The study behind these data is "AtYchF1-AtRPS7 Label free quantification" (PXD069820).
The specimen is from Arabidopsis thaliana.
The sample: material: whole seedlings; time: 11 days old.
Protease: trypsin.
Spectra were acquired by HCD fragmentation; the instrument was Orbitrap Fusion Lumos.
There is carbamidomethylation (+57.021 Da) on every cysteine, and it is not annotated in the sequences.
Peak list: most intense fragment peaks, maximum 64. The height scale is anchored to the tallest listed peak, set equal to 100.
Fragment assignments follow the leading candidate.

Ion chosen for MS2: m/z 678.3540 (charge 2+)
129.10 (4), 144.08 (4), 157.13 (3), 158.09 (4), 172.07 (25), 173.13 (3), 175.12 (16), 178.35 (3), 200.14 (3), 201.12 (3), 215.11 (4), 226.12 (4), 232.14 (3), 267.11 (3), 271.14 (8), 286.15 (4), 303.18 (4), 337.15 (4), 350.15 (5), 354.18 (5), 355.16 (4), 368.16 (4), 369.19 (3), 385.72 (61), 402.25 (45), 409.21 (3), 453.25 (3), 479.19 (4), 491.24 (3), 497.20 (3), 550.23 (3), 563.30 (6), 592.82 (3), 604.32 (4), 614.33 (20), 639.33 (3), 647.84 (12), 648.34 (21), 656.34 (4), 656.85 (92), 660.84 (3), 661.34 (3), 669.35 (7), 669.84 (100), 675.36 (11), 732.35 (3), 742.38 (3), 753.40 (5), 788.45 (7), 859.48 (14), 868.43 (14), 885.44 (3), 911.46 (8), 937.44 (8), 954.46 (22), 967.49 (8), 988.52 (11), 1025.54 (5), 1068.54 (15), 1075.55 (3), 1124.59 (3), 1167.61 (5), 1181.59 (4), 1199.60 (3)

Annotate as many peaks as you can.
y1 +R = 175.12 | y2 +G = 232.14 | y3 +A = 303.18 | y4 +V = 402.25 | y6 +PD = 614.33 | y7++ +R = 385.72 | y11++ = 592.82 | b1 +(carb)-Q = 172.07 | b2 +V = 271.14 | b6 = 742.38 | b8 +PD = 954.46 | b11 +VAG = 1181.59 | y1-NH3 = 158.09 | y2-NH3 = 215.11 | y3-NH3 = 286.15 | y7-NH3 = 753.40 | y8-NH3 = 868.43 | y9-NH3 = 967.49 | y10-NH3 = 1068.54 | y11-NH3 = 1167.61 | b3-H2O = 354.18 | b3-NH3 = 355.16 | b4-H2O = 453.25 | b8-NH3 = 937.44 | a1 = 144.08 | p-H2O++ = 669.35 | p-NH3++ = 669.84 | internal-VT-CO = 173.13 | internal-VT = 201.12 | internal-DRP = 369.19

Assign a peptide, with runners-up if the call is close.
(carb)-QVTVDRPDVAGR
Assignment confidence: 0.90

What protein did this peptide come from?
ATP-dependent zinc metalloprotease FTSH 5, chloroplastic (FTSH5, Q9FH02), residues 414 to 425 (shared; other genes: 5).

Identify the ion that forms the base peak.
The ion p-NH3++ gives the peak at m/z 669.84; it corresponds to the whole peptide after loss of ammonia.

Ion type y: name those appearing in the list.
y1, y2, y3, y4, y6, y7 and y11.

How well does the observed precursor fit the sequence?
By calculation the m/z is 678.3549, which means an error of -1.4 ppm.